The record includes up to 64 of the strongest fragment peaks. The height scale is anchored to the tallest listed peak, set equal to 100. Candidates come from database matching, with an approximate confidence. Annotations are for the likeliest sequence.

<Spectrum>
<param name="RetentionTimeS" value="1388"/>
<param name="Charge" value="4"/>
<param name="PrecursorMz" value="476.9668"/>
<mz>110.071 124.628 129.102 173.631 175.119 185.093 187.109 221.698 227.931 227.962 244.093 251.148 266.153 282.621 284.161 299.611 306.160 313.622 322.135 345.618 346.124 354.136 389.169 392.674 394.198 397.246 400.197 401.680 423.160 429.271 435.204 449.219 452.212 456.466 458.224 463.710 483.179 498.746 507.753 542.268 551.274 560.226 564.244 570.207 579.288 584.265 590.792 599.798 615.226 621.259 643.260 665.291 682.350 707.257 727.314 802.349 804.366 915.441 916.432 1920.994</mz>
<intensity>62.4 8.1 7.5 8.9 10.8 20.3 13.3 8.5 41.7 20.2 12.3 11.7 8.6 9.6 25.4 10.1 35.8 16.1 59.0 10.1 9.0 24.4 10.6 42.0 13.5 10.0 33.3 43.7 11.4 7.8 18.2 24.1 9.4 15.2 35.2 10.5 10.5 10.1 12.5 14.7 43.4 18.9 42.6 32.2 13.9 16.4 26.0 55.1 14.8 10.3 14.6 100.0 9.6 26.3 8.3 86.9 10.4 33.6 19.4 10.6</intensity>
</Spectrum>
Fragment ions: y1+ +R = 175.119; y2+ +M = 306.160; y3+ +E = 435.204; y4+ +E = 564.244; y4++ = 282.621; y5+ +T = 665.291; y6+ +H = 802.349; y6++ = 401.680; y7+ +L = 915.441; y7++ = 458.224; y8++ +V = 507.753; y9++ +S = 551.274; y10++ +P = 599.798; y10+++ = 400.197; b5+ = 707.257; b5++ = 354.136; y6-H2O++ = 392.674; y7-H2O++ = 449.219; y8-H2O++ = 498.746; y9-H2O++ = 542.268; y10-H2O++ = 590.792; b5-CH4SO+ = 643.260; b5-NH3++ = 345.618; b12-NH3++ = 727.314; int PS = 185.093; int SV = 187.109; int QD = 244.093; int LH = 251.148; int PSV = 284.161; int PSVL = 397.246; int C(+57.02)RQD = 560.226; imm. H = 110.071
Peptide call: M(+15.99)C(+57.02)RQDPSVLHTEEMR
How sure: 99%
Elemental formula: C75H125N25O27S3
Theoretical neutral mass: 1903.8339 Da
Intensity explained: 69%
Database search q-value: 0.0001
Taxon: Mus musculus

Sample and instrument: The study covers Mus musculus and Heterocephalus glaber. Recorded for this sample: extract: in-gel tryptic digest. Digest: trypsin. MS instrument: Orbitrap Exploris 480 | fragmentation: HCD.